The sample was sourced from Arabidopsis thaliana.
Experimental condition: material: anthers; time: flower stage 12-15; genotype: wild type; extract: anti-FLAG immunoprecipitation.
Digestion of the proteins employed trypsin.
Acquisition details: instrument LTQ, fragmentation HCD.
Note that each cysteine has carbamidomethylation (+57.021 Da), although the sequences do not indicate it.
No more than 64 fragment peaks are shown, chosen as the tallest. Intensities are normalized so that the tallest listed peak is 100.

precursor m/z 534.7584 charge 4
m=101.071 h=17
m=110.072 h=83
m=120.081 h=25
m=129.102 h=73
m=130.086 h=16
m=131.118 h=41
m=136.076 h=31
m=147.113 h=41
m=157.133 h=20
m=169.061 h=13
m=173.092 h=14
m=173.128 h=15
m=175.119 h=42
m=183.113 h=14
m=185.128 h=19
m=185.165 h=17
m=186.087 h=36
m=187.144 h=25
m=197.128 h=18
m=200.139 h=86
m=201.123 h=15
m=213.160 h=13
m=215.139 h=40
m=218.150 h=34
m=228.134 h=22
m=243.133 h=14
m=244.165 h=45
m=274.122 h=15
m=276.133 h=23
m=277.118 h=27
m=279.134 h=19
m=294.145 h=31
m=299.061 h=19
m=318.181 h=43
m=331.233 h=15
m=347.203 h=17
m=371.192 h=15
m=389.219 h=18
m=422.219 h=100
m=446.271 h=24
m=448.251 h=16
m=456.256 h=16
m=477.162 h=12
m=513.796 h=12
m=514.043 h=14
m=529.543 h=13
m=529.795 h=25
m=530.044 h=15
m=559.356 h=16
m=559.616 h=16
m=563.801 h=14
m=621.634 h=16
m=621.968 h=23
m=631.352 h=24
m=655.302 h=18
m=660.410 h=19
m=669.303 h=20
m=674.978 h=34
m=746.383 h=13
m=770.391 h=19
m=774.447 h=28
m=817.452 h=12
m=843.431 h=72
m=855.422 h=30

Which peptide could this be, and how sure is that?
LCADHGPCVSGAHNTIVTAR
Confidence: 99%

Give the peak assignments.
  175.119 y1
  347.203 y3
  446.271 y4
  559.356 y5
  660.410 y6
  774.447 y7
  456.256 y8++
  563.801 y11++
  770.391 y15++
  559.616 y16+++
  621.634 y18+++
  674.978 y19+++
  274.122 b2
  110.072 H immonium
  621.968 y18+++ M+1

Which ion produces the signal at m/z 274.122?
The peak at m/z 274.122 is b2: the first 2 residues (LC), charge 1+.